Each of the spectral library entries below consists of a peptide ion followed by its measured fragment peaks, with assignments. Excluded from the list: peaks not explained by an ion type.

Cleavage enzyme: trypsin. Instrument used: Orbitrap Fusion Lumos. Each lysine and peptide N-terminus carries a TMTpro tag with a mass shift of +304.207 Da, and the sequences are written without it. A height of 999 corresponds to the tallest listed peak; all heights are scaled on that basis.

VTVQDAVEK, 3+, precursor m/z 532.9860
> 305.215 Th, 149 (intact tag)
> 343.161 Th, 93 (internal VQD)
> 404.281 Th, 181 (b1)
> 424.246 Th, 92 (y5-H2O(2+))
> 451.320 Th, 999 (y1)
> 487.320 Th, 133 (b2-H2O)
> 505.331 Th, 533 (b2)
> 562.352 Th, 104 (y2-H2O)
> 580.364 Th, 401 (y2)
> 604.399 Th, 248 (b3)
> 679.430 Th, 340 (y3)
> 847.488 Th, 134 (b5)
> 918.522 Th, 139 (b6)
Match confidence: 0.95
Other candidates: TLNDAVEVK (0.05)

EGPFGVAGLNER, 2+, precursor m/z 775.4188
> 175.118 Th, 350 (y1)
> 305.213 Th, 218 (intact tag)
> 434.256 Th, 626 (b1)
> 659.343 Th, 261 (y6)
> 792.418 Th, 516 (b5)
> 815.440 Th, 170 (y8)
> 891.486 Th, 459 (b6)
> 962.522 Th, 267 (b7)
> 1116.576 Th, 999 (y11)
Match confidence: 0.99

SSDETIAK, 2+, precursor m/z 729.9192
> 305.214 Th, 487 (intact tag)
> 392.247 Th, 330 (b1)
> 451.320 Th, 999 (y1)
> 522.357 Th, 987 (y2)
> 594.305 Th, 897 (b3)
> 635.442 Th, 306 (y3)
> 723.351 Th, 431 (b4)
> 736.487 Th, 248 (y4)
> 824.393 Th, 756 (b5)
> 865.532 Th, 180 (y5)
> 919.472 Th, 156 (b6-H2O)
> 937.481 Th, 534 (b6)
> 1008.516 Th, 409 (b7)
Match confidence: 0.99